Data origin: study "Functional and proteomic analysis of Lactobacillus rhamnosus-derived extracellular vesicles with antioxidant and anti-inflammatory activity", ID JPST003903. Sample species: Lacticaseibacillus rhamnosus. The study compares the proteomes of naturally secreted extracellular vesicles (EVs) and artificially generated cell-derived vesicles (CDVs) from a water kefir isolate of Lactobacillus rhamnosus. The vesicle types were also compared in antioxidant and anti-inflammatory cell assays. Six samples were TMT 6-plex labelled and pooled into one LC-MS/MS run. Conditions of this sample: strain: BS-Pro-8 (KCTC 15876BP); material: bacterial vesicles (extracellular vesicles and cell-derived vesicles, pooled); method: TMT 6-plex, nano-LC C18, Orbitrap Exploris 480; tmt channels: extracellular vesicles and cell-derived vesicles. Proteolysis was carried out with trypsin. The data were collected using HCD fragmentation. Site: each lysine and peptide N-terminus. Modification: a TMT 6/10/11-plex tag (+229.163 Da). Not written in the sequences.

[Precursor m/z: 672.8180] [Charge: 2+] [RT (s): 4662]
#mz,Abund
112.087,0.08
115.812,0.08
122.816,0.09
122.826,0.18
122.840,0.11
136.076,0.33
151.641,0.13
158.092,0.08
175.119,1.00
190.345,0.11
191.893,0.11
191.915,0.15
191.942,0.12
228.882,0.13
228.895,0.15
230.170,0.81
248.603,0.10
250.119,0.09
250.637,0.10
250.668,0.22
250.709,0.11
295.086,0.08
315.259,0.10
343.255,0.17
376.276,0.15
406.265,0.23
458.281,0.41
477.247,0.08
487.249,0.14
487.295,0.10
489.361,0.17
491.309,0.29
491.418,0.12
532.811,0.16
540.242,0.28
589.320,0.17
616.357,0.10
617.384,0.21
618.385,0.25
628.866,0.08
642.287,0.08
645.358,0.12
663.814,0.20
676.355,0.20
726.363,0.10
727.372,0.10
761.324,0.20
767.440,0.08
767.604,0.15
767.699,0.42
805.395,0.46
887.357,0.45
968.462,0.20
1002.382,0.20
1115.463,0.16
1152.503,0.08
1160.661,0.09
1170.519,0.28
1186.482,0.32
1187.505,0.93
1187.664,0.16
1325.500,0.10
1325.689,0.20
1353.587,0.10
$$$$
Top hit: LDMSEYSDR (0.99)
Molecular formula: C53[13C]4H90N13[15N]O21S
Precursor error: -1.2 ppm
Backbone bonds with an ion: 7 of 8
Precursor neutral mass: 1343.621 Da
Stretches of unproven order: S7-D8
Peak identities: 112.087 = imm. R-NH3; 136.076 = imm. Y; 158.092 = y1-NH3; 175.119 = y1; 230.170 = cleaved tag; 315.259 = a1; 343.255 = b1; 458.281 = b2; 540.242 = y4; 589.320 = b3; 663.814 = prec-H2O++; 676.355 = b4; 805.395 = b5; 887.357 = y7; 968.462 = b6; 1002.382 = y8; 1152.503 = b8-H2O; 1170.519 = b8